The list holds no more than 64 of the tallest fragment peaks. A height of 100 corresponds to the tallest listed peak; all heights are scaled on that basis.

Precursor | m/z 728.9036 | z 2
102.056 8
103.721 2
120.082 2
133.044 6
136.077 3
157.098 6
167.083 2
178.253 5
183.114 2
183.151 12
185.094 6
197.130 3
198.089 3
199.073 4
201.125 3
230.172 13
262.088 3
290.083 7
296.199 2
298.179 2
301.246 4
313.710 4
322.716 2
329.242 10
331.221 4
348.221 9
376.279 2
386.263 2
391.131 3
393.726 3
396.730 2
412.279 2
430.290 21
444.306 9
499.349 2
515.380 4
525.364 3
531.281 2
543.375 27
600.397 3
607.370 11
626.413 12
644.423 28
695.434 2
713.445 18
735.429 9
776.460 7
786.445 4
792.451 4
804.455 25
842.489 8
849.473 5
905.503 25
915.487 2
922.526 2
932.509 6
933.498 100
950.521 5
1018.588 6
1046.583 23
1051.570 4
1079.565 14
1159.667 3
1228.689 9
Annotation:
  102.056 E immonium
  120.082 F immonium
  136.077 Y immonium
  230.172 intact tag
  331.221 b1
  444.306 b2
  607.370 b3
  735.429 b4
  792.451 b5
  849.473 b6
  922.526 a7
  932.509 b7-18
  933.498 b7-17
  950.521 b7
  1051.570 a8
  1079.565 b8
What it could be:
* [+229.1629]-TIYQGGTEVIF 0.99
Chemical formula: C65[13C]4H106N13[15N]O20
Theoretical neutral mass: 1455.7812 Da
Error: +7.8 ppm
Explained intensity: 36%
Bonds covered: 8 of 10
Species: Desulfitobacterium hafniense

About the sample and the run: Organism(s): Desulfitobacterium hafniense DCB-2. Experimental condition: strain: DCB-2; material: cells; extract: OFF-Gel peptide fraction; fraction: 01. The peptides come from proteins digested with trypsin. Fragment spectra were generated by HCD and measured on Orbitrap Fusion Lumos.